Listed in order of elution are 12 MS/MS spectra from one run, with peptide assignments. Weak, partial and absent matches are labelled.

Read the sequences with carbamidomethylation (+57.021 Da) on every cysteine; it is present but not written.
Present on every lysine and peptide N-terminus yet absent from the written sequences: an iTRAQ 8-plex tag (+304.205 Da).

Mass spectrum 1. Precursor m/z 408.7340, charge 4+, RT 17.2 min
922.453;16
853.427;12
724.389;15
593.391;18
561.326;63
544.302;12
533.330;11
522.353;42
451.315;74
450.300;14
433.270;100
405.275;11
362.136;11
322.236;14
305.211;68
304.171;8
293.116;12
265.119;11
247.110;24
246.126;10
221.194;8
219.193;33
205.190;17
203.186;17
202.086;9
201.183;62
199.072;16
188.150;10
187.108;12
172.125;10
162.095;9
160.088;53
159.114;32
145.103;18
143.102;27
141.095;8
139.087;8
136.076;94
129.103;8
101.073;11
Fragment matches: y1 (451.315), y2 (522.353), y3 (593.391), b1 (433.270), b2 (561.326), b3 (724.389), b4 (853.427), b2-NH3 (544.302), b5-H2O (922.453), a1 (405.275), a2 (533.330), internal-SV (187.108), Imm-Y (136.076), tag ion (305.211)
Assignment: QQYESVAAK
Estimated confidence: almost certain

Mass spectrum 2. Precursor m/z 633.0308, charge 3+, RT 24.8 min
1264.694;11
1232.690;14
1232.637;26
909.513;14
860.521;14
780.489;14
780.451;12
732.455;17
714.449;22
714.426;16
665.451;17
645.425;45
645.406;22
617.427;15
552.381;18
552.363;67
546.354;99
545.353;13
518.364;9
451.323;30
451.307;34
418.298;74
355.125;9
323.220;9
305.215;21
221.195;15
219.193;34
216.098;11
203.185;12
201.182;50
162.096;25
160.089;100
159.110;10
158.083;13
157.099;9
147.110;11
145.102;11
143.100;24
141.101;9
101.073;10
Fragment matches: y1 (451.323), y2 (552.363), y3 (665.451), y4 (780.489), y5 (909.513), b1 (418.298), b2 (546.354), b3 (645.425), b4 (732.455), b5 (860.521), b8 (1232.637), b4-H2O (714.449), a2 (518.364), a3 (617.427), internal-SQ (216.098), tag ion (305.215)
Assignment: LQVSQQEDITK
Estimated confidence: almost certain

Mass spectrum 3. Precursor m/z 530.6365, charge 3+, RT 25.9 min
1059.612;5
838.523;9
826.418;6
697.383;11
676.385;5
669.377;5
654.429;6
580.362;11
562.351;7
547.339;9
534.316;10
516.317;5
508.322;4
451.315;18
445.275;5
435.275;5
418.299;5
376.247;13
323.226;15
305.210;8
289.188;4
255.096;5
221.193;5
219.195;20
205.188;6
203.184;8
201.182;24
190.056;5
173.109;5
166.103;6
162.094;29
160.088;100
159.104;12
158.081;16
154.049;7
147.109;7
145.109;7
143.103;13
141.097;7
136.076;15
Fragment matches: y1 (451.315), y2 (580.362), b1 (376.247), b3 (534.316), b4 (697.383), b5 (826.418), y2-H2O (562.351), Imm-Y (136.076), tag ion (305.210)
Assignment: ASAYEALEK
Estimated confidence: almost certain

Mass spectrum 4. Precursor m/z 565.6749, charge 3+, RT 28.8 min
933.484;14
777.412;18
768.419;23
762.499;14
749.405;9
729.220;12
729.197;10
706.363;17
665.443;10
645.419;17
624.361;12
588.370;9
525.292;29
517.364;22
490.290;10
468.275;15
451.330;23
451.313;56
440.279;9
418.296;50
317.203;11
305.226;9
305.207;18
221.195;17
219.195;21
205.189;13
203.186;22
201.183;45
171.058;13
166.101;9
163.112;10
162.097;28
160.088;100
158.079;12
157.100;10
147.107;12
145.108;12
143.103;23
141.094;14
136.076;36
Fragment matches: y1 (451.313), b2 (490.290), b4 (706.363), b5 (777.412), b7 (933.484), a5 (749.405)
Assignment: NATDAVGVVLK
Estimated confidence: highly likely

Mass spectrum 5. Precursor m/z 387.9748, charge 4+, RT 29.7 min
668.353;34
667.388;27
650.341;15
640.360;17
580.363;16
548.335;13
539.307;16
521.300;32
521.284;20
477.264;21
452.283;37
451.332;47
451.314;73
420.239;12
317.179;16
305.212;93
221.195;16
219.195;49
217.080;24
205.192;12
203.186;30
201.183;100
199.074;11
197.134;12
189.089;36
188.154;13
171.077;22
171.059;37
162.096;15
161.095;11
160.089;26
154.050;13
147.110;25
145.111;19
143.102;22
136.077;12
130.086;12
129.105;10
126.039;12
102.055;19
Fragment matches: y1 (451.314), y2 (580.363), y3 (667.388), b1 (452.283), b2 (539.307), b3 (668.353), b2-H2O (521.300), b3-H2O (650.341), a3 (640.360), Imm-E (102.055), tag ion (305.212)
Assignment: FSELTSEK
Estimated confidence: almost certain

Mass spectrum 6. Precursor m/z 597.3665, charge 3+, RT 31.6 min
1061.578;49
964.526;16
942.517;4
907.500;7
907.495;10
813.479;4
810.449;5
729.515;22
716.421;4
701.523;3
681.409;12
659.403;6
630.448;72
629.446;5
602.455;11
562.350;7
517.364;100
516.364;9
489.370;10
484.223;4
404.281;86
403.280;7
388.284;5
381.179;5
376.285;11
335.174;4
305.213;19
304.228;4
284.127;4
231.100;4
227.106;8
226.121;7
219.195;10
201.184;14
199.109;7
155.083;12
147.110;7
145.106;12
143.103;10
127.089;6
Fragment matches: y3 (681.409), y4 (810.449), y5 (907.500), y6 (964.526), y7 (1061.578), b1 (404.281), b2 (517.364), b3 (630.448), b4 (729.515), y2-H2O (231.100), a1 (376.285), a2 (489.370), a3 (602.455), a4 (701.523), internal-PG (155.083), internal-PGPE (381.179), internal-EK (562.350), internal-PEK (659.403), internal-GPEK (716.421), internal-PGPEK (813.479), internal-PGPEKE (942.517), tag ion (305.213)
Assignment: VLLVPGPEKET
Estimated confidence: almost certain

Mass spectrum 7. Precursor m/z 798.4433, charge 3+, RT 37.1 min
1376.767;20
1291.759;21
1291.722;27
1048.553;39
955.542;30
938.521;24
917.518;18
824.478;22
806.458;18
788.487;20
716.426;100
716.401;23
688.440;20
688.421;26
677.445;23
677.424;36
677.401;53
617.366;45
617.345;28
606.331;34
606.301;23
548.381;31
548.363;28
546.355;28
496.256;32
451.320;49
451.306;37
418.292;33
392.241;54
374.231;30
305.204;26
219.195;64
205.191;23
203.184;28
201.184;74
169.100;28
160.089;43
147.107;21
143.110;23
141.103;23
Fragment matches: y1 (451.320), y3 (677.424), y4 (824.478), y5 (938.521), b1 (392.241), b3 (617.366), b4 (716.426), b7 (955.542), y4-H2O (806.458)
Assignment: SPQVPAAQQMLNFPEK
Estimated confidence: almost certain

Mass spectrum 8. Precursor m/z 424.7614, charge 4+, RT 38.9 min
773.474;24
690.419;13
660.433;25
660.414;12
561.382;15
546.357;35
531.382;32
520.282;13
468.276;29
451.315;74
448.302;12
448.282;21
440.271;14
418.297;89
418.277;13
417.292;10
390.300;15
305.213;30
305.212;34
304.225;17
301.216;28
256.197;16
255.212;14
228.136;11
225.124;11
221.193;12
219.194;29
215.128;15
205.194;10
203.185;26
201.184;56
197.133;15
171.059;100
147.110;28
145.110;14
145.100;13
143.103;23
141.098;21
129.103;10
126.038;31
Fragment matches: y1 (451.315), b1 (418.297), b2 (546.357), b4 (773.474), a1 (390.300), tag ion (305.213)
Assignment: LQLNIVEMK
Estimated confidence: more likely than not

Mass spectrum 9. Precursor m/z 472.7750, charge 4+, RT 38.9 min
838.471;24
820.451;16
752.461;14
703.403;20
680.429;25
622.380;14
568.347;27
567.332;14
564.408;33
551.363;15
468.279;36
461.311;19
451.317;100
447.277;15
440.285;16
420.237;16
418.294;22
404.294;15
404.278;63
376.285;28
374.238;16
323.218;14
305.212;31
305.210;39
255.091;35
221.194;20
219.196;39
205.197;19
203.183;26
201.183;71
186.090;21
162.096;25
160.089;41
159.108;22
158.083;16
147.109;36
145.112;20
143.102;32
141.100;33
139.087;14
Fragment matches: y1 (451.317), y2 (564.408), b1 (404.278), b3 (622.380), b5 (838.471), b5-H2O (820.451), a1 (376.285), parent-H2O^4+ (468.279), tag ion (305.212)
Assignment: VFASEMNAGIIK
Estimated confidence: highly likely

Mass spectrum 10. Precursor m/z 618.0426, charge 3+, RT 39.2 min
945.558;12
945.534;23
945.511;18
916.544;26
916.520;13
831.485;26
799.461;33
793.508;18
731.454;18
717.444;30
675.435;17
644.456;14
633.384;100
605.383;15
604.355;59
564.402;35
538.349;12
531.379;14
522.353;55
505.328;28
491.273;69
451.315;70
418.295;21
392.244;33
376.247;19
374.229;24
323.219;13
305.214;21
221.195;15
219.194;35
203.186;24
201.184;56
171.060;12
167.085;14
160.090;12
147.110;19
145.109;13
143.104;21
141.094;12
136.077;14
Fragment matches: y1 (451.315), y2 (564.402), b1 (392.244), b2 (505.328), b3 (633.384), b6 (916.544), y3-NH3 (675.435), b5-H2O (799.461), a3 (605.383), tag ion (305.214)
Assignment: SLQPSVLMQLK
Estimated confidence: highly likely
Likely also present: ADLINNLGTIAK/3 at m/z 617.71, with b2 (491.273), y2 (522.353), b4 (717.444), y5 (793.508), b5 (831.485), b6 (945.534)

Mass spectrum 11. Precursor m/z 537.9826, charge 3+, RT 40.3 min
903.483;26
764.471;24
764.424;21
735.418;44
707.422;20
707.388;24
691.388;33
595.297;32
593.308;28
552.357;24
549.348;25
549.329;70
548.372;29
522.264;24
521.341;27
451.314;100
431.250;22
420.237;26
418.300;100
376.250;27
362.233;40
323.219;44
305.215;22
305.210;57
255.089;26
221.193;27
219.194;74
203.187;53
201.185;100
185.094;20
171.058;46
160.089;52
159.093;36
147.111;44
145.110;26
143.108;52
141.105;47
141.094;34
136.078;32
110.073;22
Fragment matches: y1 (451.314), y2 (552.357), b1 (418.300), b2 (549.329), b3 (735.418), a2 (521.341), a3 (707.422), Imm-W (159.093), tag ion (305.210)
Assignment: LMWIPDTK
Estimated confidence: almost certain

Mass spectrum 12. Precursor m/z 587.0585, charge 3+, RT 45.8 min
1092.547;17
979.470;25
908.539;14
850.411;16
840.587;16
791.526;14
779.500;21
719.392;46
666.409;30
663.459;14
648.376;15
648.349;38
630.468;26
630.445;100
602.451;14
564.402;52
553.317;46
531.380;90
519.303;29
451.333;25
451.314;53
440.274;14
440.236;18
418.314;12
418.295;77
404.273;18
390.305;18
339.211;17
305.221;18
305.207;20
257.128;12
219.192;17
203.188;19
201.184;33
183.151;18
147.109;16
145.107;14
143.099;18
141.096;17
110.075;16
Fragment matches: y1 (451.314), y2 (564.402), y3 (663.459), y4 (791.526), b1 (418.295), b2 (531.380), b3 (630.445), b5 (840.587), a1 (390.305), a3 (602.451)
Assignment: ILVPIQQVLK
Estimated confidence: almost certain

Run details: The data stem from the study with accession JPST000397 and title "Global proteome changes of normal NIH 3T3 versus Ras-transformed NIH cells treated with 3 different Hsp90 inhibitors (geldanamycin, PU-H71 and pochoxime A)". Origin (species): Mus musculus. Experimental condition: material: cultured fibroblast cells; time: 24 h treatment; medium: DMEM with 10% fetal bovine serum; mixed in run: normal NIH-3T3 and Ras-transformed NIH-3T3 cells treated with vehicle (DMSO), geldanamycin, PU-H71 or pochoxime A. Proteolysis was carried out with trypsin. Tandem mass spectra were obtained on TripleTOF 5600.